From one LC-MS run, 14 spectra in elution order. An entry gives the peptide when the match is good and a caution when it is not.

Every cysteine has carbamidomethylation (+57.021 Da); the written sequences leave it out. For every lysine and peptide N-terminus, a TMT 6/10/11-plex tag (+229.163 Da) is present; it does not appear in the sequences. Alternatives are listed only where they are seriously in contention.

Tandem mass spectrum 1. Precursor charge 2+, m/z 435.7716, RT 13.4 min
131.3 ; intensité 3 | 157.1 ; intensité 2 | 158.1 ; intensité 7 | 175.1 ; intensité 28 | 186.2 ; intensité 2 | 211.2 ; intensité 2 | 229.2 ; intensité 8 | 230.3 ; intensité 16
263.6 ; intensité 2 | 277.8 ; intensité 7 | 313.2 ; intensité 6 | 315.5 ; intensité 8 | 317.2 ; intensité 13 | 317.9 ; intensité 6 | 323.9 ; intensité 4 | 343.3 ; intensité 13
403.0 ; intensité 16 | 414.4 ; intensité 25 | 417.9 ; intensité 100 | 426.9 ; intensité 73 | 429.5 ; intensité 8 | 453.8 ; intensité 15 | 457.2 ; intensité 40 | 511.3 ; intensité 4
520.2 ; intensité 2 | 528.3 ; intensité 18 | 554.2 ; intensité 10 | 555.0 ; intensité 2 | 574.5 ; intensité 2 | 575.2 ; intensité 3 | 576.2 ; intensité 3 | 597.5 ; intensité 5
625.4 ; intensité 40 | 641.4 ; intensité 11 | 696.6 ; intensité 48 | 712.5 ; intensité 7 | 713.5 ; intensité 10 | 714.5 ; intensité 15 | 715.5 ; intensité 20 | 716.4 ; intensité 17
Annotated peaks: 175.1 = y1 | 317.2 = y3 | 414.4 = y4 | 528.3 = y6 | 343.3 = b1 | 457.2 = b3 | 554.2 = b4 | 625.4 = b5 | 696.6 = b6 | 157.1 = y1-H2O | 158.1 = y1-NH3 | 229.2 = y2-NH3 | 511.3 = y6-NH3 | 597.5 = a5 | 426.9 = parent-H2O 2+
Proposed peptide: LGGPAAR (prob. 0.99)
Error: +0.1 ppm
Taxon: Homo sapiens

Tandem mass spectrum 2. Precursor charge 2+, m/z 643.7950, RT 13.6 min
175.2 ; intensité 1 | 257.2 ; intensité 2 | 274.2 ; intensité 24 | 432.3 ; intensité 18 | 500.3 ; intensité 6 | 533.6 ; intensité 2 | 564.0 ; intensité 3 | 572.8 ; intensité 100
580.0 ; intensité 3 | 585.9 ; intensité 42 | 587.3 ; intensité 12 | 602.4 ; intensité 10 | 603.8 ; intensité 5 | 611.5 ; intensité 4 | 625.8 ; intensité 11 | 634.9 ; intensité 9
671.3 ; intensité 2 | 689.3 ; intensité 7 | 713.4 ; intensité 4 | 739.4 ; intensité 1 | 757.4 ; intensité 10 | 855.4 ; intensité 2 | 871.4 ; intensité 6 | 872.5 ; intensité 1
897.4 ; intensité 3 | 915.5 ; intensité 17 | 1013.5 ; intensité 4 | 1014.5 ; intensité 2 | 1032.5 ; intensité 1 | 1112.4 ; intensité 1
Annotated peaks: 175.2 = y1 | 274.2 = y2 | 500.3 = y4 | 587.3 = y5 | 855.4 = y7 | 432.3 = b2 | 1013.5 = b7 | 257.2 = y2-NH3 | 757.4 = y7-H3PO4 | 872.5 = y8-H3PO4 | 602.4 = b4-H3PO4 | 689.3 = b5-H3PO4 | 915.5 = b7-H3PO4 | 1014.5 = b8-H3PO4 | 634.9 = parent-H2O 2+
Proposed peptide: SDTS[Phospho]SPEVR (prob. 0.75); SDTSS[Phospho]PEVR (prob. 0.20)
Taxon: Homo sapiens

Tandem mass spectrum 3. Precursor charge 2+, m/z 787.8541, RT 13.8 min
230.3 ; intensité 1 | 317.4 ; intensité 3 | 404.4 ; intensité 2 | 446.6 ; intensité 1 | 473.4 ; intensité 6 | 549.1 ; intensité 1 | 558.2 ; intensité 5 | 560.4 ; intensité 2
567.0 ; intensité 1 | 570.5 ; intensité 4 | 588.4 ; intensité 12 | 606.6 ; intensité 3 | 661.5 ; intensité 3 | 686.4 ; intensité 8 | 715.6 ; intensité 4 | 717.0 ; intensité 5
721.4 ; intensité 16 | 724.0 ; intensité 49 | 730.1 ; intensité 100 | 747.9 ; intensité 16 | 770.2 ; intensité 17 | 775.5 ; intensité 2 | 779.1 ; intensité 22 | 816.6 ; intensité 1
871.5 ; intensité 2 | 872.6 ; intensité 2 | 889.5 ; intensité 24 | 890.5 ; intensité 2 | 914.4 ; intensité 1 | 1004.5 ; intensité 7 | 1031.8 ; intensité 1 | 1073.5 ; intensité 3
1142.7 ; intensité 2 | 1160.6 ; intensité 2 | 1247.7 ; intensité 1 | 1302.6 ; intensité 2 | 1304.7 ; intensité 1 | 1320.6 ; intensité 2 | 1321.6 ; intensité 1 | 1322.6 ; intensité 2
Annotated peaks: 560.4 = y5 | 661.5 = y6 | 775.5 = y7 | 889.5 = y8 | 1004.5 = y9 | 317.4 = b1 | 404.4 = b2 | 686.4 = b4 | 871.5 = y8-H2O | 1073.5 = y10-H3PO4 | 1160.6 = y11-H3PO4 | 473.4 = b3-H3PO4 | 588.4 = b4-H3PO4 | 816.6 = b6-H3PO4 | 779.1 = parent-H2O 2+ | 890.5 = y8 isotope
Proposed peptide: SSS[Phospho]DNNTNTLGR (prob. 0.90); SS[Phospho]SDNNTNTLGR (prob. 0.05)
Error: +0.0 ppm
Taxon: Homo sapiens

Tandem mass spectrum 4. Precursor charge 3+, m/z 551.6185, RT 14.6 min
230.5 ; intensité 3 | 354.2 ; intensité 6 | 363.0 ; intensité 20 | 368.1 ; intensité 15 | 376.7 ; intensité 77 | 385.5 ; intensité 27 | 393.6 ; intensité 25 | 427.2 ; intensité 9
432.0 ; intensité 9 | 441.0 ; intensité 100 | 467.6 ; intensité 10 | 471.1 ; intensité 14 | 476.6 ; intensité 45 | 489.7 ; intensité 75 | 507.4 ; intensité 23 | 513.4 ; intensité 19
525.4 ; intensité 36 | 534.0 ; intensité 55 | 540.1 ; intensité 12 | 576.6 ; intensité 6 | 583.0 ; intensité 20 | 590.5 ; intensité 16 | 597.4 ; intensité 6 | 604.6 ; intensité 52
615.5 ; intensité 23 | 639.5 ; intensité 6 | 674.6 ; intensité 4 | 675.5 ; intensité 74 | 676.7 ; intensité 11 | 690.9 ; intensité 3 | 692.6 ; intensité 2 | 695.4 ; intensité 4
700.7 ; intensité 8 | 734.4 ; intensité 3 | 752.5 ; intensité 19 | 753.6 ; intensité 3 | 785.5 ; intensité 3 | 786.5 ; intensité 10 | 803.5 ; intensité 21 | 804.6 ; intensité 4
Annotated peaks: 604.6 = y3 | 675.5 = y4 | 803.5 = y5 | 471.1 = y6 2+ | 525.4 = b8 2+ | 583.0 = b9 2+ | 639.5 = b10 2+ | 393.6 = y5-H2O 2+ | 615.5 = b5-H3PO4 | 695.4 = b5-H2O | 441.0 = b7-H3PO4 2+ | 476.6 = b8-H3PO4 2+ | 534.0 = b9-H3PO4 2+ | 590.5 = b10-H3PO4 2+ | 376.7 = y1 or b6-H3PO4 2+ | 489.7 = y2 or b7 2+ | 676.7 = y4 isotope | 804.6 = y5 isotope
Proposed peptide: S[Phospho]ASASHQADIK (prob. 0.50); SAS[Phospho]ASHQADIK (prob. 0.40); SASAS[Phospho]HQADIK (prob. 0.05)
Taxon: Homo sapiens

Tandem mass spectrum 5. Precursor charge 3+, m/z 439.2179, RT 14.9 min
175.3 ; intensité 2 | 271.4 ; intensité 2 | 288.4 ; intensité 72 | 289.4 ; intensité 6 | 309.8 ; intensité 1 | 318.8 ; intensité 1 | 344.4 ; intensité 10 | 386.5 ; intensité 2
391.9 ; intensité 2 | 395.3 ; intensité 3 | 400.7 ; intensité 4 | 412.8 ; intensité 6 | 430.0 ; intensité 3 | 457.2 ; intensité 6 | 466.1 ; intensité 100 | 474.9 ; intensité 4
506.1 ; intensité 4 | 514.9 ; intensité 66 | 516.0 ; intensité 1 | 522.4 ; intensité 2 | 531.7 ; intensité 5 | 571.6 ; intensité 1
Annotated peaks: 175.3 = y1 | 288.4 = y2 | 514.9 = b6 2+ | 271.4 = y2-NH3 | 344.4 = b4-H3PO4 2+ | 522.4 = b7-H3PO4 2+ | 466.1 = y7 2+ or b6-H3PO4 2+
Proposed peptide: RTMS[Phospho]QDLR (prob. 0.90); RT[Phospho]MSQDLR (prob. 0.10)
Error: +0.0 ppm
Taxon: Homo sapiens

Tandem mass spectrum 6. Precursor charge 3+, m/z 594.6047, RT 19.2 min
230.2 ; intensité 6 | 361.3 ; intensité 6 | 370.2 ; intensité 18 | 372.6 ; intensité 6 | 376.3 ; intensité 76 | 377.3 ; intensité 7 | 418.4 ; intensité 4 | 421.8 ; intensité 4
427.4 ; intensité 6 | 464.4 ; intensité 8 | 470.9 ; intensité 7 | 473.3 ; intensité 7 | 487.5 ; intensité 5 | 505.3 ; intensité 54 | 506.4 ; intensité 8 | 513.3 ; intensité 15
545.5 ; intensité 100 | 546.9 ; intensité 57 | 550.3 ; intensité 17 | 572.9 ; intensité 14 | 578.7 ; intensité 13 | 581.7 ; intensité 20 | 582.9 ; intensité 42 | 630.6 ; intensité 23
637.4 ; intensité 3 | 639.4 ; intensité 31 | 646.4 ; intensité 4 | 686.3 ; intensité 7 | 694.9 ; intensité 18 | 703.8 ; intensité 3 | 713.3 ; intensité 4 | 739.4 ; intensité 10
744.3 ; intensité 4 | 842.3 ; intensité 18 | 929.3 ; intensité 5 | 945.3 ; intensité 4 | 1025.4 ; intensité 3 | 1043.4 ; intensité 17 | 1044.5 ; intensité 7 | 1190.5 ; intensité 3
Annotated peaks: 376.3 = y1 | 505.3 = y2 | 739.4 = y4 | 370.2 = y4 2+ | 427.4 = y5 2+ | 470.9 = y6 2+ | 713.3 = b4 | 842.3 = b5 | 421.8 = b5 2+ | 929.3 = b6 | 1043.4 = b7 | 1190.5 = b8 | 639.4 = b9 2+ | 703.8 = b10 2+ | 418.4 = y5-H2O 2+ | 744.3 = b5-H3PO4 | 372.6 = b5-H3PO4 2+ | 1025.4 = b7-H2O | 473.3 = b7-H3PO4 2+ | 513.3 = b7-H2O 2+ | 546.9 = b8-H3PO4 2+ | 694.9 = b10-H2O 2+ | 630.6 = b9-H2O 2+ or b9-NH3 2+ | 377.3 = y1 isotope | 506.4 = y2 isotope | 1044.5 = b7 isotope
Proposed peptide: SNS[Phospho]DESNFSEK (prob. 0.55); S[Phospho]NSDESNFSEK (prob. 0.40)
Taxon: Homo sapiens

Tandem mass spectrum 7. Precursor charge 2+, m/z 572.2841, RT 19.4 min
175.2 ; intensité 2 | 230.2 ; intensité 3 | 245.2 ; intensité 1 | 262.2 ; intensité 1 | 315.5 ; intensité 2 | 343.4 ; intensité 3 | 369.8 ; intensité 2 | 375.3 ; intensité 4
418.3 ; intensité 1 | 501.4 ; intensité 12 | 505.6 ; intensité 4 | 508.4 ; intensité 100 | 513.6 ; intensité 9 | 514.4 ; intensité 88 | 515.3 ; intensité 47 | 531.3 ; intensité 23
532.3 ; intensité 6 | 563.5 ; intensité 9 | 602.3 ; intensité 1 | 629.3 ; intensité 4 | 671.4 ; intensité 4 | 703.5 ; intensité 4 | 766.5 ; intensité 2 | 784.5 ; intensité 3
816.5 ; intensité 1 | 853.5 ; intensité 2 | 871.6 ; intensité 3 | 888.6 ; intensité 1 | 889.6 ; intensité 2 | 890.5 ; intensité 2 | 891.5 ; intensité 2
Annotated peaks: 175.2 = y1 | 262.2 = y2 | 375.3 = y3 | 629.3 = y5 | 343.4 = b1 | 531.3 = y5-H3PO4 | 703.5 = y7-H3PO4 | 671.4 = b5-H3PO4 | 784.5 = b6-H3PO4 | 871.6 = b7-H3PO4 | 563.5 = parent-H2O 2+ | 532.3 = y5-H3PO4 isotope
Proposed peptide: LGDSS[Phospho]LSR (prob. 0.95)
Error: +0.1 ppm
Taxon: Homo sapiens

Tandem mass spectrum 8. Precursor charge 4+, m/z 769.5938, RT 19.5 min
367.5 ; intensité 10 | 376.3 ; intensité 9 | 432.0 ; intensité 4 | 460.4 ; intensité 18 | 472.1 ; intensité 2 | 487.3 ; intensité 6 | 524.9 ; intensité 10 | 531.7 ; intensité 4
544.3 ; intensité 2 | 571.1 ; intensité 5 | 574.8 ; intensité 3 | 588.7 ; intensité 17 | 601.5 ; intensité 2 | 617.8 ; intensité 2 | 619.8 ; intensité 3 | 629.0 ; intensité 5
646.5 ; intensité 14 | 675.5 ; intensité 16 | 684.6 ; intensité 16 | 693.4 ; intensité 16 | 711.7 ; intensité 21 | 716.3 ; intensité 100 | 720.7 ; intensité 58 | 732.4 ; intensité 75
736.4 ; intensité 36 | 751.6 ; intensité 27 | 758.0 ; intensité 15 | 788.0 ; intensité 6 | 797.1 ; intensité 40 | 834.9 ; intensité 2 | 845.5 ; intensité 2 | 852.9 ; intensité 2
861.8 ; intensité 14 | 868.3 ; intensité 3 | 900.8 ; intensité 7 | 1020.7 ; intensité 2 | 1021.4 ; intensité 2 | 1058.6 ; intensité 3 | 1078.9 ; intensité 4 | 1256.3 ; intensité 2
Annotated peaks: 376.3 = y1 | 367.5 = y2 2+ | 432.0 = y3 2+ | 460.4 = y4 2+ | 524.9 = y5 2+ | 646.5 = y7 2+ | 732.4 = y9 2+ | 797.1 = y10 2+ | 531.7 = y10 3+ | 861.8 = y11 2+ | 574.8 = y11 3+ | 617.8 = y12 3+ | 711.7 = y14 3+ | 487.3 = b3 | 675.5 = b5 | 1078.9 = b17 2+ | 788.0 = y10-H2O 2+ | 845.5 = b7-H3PO4 | 629.0 = b10-H3PO4 2+ | 693.4 = b11-H3PO4 2+ | 758.0 = b12-H3PO4 2+ | 588.7 = y6 2+ or b4
Proposed peptide: TGVTSTS[Phospho]DS[Phospho]EEEGDDQEGEKK (prob. 0.50); TGVTS[Phospho]TSDS[Phospho]EEEGDDQEGEKK (prob. 0.20); TGVTST[Phospho]SDS[Phospho]EEEGDDQEGEKK (prob. 0.10); TGVT[Phospho]STSDS[Phospho]EEEGDDQEGEKK (prob. 0.10)
Taxon: Homo sapiens

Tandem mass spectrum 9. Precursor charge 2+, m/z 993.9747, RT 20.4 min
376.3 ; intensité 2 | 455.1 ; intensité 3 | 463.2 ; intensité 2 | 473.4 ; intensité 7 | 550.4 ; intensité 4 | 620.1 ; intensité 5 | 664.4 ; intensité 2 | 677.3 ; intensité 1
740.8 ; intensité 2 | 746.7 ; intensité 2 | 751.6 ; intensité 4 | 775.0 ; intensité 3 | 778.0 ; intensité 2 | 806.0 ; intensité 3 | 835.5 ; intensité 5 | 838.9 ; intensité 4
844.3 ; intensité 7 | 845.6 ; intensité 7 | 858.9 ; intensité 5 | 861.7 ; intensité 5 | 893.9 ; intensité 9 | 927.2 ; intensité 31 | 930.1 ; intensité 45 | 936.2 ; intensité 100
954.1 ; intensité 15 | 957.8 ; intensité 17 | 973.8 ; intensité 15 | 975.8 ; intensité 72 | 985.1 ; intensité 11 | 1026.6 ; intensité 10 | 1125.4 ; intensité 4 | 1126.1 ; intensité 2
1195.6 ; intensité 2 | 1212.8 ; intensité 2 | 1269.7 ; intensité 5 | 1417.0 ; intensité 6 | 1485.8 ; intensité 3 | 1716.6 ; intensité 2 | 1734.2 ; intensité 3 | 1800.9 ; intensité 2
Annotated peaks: 463.2 = y2 | 550.4 = y3 | 664.4 = y4 | 751.6 = y5 | 1026.6 = y8 | 1269.7 = y11 | 1417.0 = y12 | 1485.8 = y13-H3PO4 | 473.4 = b3-H3PO4 | 677.3 = b5-H3PO4 | 844.3 = b6-H2O | 985.1 = parent-H2O 2+
Proposed peptide: SSS[Phospho]FGSVSTSSNSSK (prob. 0.45); S[Phospho]SSFGSVSTSSNSSK (prob. 0.30); SS[Phospho]SFGSVSTSSNSSK (prob. 0.25)
Taxon: Homo sapiens

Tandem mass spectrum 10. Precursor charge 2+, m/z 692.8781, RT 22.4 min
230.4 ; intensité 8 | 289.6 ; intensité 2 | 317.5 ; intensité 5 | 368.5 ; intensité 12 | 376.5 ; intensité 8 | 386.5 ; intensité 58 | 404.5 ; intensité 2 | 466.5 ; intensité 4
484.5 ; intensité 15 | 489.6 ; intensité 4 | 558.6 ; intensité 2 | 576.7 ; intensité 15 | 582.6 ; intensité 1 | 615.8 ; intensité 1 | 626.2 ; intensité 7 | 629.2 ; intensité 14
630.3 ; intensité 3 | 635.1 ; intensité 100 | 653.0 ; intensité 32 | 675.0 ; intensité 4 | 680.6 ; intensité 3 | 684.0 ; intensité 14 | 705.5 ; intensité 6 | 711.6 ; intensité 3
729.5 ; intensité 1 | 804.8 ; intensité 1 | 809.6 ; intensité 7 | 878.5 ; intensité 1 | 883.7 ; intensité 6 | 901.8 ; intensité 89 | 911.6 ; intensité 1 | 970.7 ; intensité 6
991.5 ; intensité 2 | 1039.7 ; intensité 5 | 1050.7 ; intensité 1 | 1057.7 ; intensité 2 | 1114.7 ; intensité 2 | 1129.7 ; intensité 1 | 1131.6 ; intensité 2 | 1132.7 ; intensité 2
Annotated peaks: 376.5 = y1 | 489.6 = y2 | 576.7 = y3 | 705.5 = y4 | 901.8 = y6 | 317.5 = b1 | 484.5 = b2 | 680.6 = b4 | 809.6 = b5 | 558.6 = y3-H2O | 883.7 = y6-H2O | 970.7 = y7-H3PO4 | 386.5 = b2-H3PO4 | 466.5 = b2-H2O | 582.6 = b4-H3PO4 | 711.6 = b5-H3PO4 | 289.6 = a1 | 684.0 = parent-H2O 2+
Proposed peptide: SS[Phospho]PVESLK (prob. 0.98)
Error: +0.0 ppm
Taxon: Homo sapiens

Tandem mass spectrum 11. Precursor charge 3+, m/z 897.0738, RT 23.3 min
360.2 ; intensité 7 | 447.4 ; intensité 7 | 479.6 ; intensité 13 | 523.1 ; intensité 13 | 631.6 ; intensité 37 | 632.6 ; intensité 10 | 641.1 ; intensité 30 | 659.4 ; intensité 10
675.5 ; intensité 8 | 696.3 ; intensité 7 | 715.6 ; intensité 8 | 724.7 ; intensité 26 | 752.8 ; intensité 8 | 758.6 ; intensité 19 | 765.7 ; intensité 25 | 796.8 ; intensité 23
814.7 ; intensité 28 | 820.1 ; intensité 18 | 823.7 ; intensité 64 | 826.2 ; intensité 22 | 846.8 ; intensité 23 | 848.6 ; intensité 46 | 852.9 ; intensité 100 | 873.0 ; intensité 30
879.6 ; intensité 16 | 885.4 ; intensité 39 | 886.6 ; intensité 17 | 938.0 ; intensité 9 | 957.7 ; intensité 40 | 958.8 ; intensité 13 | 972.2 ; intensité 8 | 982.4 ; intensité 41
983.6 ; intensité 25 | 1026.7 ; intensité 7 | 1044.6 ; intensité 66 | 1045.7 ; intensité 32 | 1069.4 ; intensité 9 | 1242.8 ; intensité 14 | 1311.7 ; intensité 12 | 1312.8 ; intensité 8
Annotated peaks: 360.2 = y3 | 447.4 = y4 | 631.6 = y6 | 885.4 = y8 | 982.4 = y9 | 1069.4 = y10 | 641.1 = y13 2+ | 724.7 = y14 2+ | 823.7 = y16 2+ | 659.4 = b5 | 758.6 = b6 | 957.7 = b8 | 479.6 = b8 2+ | 1044.6 = b9 | 523.1 = b9 2+ | 1242.8 = b11 | 675.5 = y14-H3PO4 2+ | 715.6 = y14-H2O 2+ | 814.7 = y16-H2O 2+ | 1026.7 = b9-H2O | 1311.7 = b12-H3PO4 | 696.3 = b12-H2O 2+ | 632.6 = y6 isotope | 958.8 = b8 isotope | 983.6 = y9 isotope | 1045.7 = b9 isotope | 1312.8 = b12-H3PO4 isotope
Proposed peptide: ALSSAVQASPTS[Phospho]PGGSPSS[Phospho]PSSGQR (prob. 0.45); ALSSAVQASPTSPGGS[Phospho]PSS[Phospho]PSSGQR (prob. 0.30); ALSSAVQASPTS[Phospho]PGGSPS[Phospho]SPSSGQR (prob. 0.10); ALSSAVQASPTSPGGS[Phospho]PS[Phospho]SPSSGQR (prob. 0.05)
Taxon: Homo sapiens

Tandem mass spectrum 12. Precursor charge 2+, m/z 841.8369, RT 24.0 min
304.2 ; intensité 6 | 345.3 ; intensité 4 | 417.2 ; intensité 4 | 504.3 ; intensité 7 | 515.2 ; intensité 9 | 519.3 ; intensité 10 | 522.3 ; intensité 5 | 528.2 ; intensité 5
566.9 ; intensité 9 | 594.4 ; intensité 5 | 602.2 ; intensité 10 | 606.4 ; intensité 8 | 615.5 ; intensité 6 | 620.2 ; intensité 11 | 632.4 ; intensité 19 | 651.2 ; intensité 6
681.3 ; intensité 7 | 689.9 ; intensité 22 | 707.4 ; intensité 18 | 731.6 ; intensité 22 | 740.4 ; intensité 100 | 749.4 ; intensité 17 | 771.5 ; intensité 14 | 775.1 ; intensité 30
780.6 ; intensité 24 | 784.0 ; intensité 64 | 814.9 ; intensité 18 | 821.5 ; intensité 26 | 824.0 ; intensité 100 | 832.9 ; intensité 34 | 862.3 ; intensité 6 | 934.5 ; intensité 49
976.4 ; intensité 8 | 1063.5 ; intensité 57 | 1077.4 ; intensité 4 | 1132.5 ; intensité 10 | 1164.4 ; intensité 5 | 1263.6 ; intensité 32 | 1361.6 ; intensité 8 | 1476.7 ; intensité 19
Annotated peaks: 620.2 = y5 | 749.4 = y6 | 862.3 = y7 | 976.4 = y8 | 1077.4 = y9 | 1164.4 = y10 | 345.3 = b1 | 519.3 = b3 | 606.4 = b4 | 707.4 = b5 | 821.5 = b6 | 934.5 = b7 | 1063.5 = b8 | 1361.6 = b10 | 1476.7 = b11 | 304.2 = y3-H2O | 522.3 = y5-H3PO4 | 602.2 = y5-H2O | 651.2 = y6-H3PO4 | 1132.5 = b9-H3PO4 | 1263.6 = b10-H3PO4 | 740.4 = b12-H3PO4 2+ | 832.9 = parent-H2O 2+
Proposed peptide: DSSSTNLES[Phospho]MDTS (prob. 0.99)
Error: -0.0 ppm
Taxon: Homo sapiens

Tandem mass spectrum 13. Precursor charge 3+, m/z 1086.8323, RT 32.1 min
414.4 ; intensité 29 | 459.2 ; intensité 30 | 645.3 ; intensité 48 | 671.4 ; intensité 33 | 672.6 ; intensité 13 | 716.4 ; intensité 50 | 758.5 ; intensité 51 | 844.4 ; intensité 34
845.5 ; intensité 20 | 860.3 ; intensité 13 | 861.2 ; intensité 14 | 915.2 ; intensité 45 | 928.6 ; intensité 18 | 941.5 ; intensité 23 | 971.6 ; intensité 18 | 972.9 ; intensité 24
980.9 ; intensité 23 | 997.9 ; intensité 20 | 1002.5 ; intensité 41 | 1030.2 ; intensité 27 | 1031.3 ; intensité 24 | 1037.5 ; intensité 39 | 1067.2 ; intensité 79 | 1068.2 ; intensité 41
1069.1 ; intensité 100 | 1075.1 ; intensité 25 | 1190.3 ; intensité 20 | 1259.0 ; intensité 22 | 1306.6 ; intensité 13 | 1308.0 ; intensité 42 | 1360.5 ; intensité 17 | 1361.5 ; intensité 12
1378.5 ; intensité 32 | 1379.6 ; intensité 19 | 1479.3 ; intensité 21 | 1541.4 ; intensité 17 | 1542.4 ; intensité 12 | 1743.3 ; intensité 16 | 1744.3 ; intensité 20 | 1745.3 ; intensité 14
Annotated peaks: 459.2 = y4 | 645.3 = y6 | 716.4 = y7 | 844.4 = y8 | 915.2 = y9 | 1002.5 = y10 | 1190.3 = y12 | 758.5 = y15 2+ | 997.9 = y19 2+ | 414.4 = b2 | 671.4 = b4 | 1378.5 = b10 | 1308.0 = b22 2+ | 1360.5 = b10-H2O | 928.6 = b15-H3PO4 2+ | 1259.0 = b22-H3PO4 2+ | 845.5 = y8 isotope | 1361.5 = b10-H2O isotope | 1379.6 = b10 isotope
Proposed peptide: IAPCPS[Phospho]QDSLYSDPLDSTSAQAGEGVQR (prob. 0.50); IAPCPSQDS[Phospho]LYSDPLDSTSAQAGEGVQR (prob. 0.25); IAPCPSQDSLYS[Phospho]DPLDSTSAQAGEGVQR (prob. 0.10); another sequence or form (prob. 0.15)
Taxon: Homo sapiens

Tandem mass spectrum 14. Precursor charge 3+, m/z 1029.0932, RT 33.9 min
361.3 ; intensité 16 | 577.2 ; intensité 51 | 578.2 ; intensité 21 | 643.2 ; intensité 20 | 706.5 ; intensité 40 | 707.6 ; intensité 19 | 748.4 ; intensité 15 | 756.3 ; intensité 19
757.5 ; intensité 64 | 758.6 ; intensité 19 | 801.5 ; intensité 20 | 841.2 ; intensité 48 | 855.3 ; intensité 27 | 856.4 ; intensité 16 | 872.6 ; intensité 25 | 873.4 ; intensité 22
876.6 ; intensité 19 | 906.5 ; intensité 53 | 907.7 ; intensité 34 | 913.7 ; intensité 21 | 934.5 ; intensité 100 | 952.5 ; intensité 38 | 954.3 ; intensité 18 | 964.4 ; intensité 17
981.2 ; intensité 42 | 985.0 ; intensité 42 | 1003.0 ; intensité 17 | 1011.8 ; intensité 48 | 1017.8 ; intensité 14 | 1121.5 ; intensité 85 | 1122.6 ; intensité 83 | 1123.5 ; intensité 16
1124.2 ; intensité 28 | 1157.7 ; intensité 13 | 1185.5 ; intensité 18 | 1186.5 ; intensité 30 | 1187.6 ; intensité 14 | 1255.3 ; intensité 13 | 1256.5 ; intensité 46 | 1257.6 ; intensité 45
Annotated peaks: 361.3 = y3 | 577.2 = y5 | 706.5 = y6 | 906.5 = y8 | 1121.5 = y10 | 913.7 = b5 | 1157.7 = b7 | 1256.5 = b8 | 1255.3 = b19 2+ | 841.2 = b12-H2O 2+ | 578.2 = y5 isotope | 707.6 = y6 isotope | 907.7 = y8 isotope | 1257.6 = b8 isotope
Proposed peptide: YYEDLDEVSS[Phospho]TSS[Phospho]VSQSLESEDAR (prob. 0.20); YYEDLDEVSS[Phospho]TS[Phospho]SVSQSLESEDAR (prob. 0.20); YYEDLDEVS[Phospho]STSS[Phospho]VSQSLESEDAR (prob. 0.10); YYEDLDEVS[Phospho]STS[Phospho]SVSQSLESEDAR (prob. 0.10); another sequence or form (prob. 0.40)

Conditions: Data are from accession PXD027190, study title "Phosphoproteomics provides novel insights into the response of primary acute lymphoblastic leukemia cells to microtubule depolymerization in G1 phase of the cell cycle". Biological source: Homo sapiens. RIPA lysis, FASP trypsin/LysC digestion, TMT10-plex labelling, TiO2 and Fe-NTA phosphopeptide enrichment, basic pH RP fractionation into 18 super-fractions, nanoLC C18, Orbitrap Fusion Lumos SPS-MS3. The sample: strain: ALL-5 primary acute lymphoblastic leukemia cells; material: cells (G1 phase, elutriated); health: acute lymphoblastic leukemia; medium: Iscove's Modified Dulbecco's Medium with supplements; extract: phosphopeptide enriched (TiO2 and Fe-NTA). Cleaved with trypsin. Instrument = Orbitrap Fusion Lumos. Low-resolution MS/MS; allow 0.5 m/z on fragment masses.